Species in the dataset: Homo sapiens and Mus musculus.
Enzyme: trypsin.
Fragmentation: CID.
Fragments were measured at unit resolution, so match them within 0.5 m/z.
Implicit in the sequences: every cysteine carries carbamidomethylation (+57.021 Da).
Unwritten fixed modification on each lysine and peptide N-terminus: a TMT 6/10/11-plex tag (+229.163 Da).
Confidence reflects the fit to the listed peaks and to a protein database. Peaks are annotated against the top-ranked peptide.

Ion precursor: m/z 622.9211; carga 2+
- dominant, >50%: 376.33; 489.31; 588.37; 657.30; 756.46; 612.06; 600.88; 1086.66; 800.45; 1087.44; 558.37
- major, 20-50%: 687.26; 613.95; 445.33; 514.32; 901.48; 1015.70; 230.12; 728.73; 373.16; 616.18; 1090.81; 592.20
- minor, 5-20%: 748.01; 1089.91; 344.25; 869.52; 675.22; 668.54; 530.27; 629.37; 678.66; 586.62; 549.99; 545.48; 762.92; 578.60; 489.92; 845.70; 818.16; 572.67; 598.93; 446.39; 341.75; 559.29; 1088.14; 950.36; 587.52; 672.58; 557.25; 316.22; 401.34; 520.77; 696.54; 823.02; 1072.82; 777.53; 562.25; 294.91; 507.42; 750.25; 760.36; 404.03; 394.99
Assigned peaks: 376.33 is y1 | 489.31 is y2 | 588.37 is y3 | 687.26 is y4 | 800.45 is y5 | 901.48 is y6 | 344.25 is b1 | 445.33 is b2 | 558.37 is b3 | 657.30 is b4 | 756.46 is b5 | 869.52 is b6 | 316.22 is a1 | 530.27 is a3 | 613.95 is precursor-H2O++ | 446.39 is b2 isotope | 559.29 is b3 isotope
Peptide: NTLVVIK, near certain
Mods: only the fixed ones
Mass error: +0.6 ppm
Cleavages seen: 6 of 6
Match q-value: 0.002
Taxon: Mus musculus